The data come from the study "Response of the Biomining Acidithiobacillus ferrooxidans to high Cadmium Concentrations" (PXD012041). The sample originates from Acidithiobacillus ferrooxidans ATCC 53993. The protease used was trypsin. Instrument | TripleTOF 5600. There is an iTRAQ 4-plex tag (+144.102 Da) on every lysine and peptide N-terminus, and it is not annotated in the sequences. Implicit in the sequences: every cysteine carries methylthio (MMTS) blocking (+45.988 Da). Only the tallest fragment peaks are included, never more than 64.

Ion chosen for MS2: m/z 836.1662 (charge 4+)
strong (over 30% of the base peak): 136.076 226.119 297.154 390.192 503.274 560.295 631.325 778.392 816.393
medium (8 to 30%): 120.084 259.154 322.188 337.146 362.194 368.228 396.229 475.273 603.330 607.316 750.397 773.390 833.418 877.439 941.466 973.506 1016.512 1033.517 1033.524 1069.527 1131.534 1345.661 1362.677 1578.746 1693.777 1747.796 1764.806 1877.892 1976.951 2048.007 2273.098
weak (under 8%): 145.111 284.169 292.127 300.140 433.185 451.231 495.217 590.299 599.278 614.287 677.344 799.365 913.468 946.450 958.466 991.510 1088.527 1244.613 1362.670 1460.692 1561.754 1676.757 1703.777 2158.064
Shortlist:
* NMIGAFYQPQAVIADTDTLDSLPEREFR (confidence 99%)
Chemical formula: C145[13C]3H229N38[15N]O47S
Explained intensity: 83%
Bond coverage: 21 of 27
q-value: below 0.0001
Protein: 3-dehydroquinate synthase (aroB, B5EP40)
Protein's organism: Acidithiobacillus ferrooxidans
Peak assignments:
631.325 → b5+
560.295 → b4+
778.392 → b6+
390.192 → b2+
136.076 → imm. Y
816.393 → y6-NH3+
226.119 → y3++
503.274 → b3+
297.154 → int(PQA)
2273.098 → y20+
1033.524 → y8+
259.154 → b1+
1016.512 → y8-NH3+
750.397 → a6+
1877.892 → y16+
941.466 → b7+
1362.677 → y11+
1578.746 → y13+
322.188 → y2+
2048.007 → y18+
1069.527 → b8+
1131.534 → y9-NH3+
1764.806 → y15+
120.084 → imm. F
603.330 → a5+
1976.951 → y17+
362.194 → a2+
475.273 → a3+
833.418 → y6+
607.316 → y4+
1693.777 → y14+
1747.796 → y15-NH3+
1345.661 → y11-NH3+
1676.757 → y14-NH3+
451.231 → y3+
1088.527 → y19++
590.299 → y4-NH3+
913.468 → a7+
1561.754 → y13-NH3+
2158.064 → y19-H2O+
1244.613 → y10-NH3+
292.127 → int(YQ)
1460.692 → y12-NH3+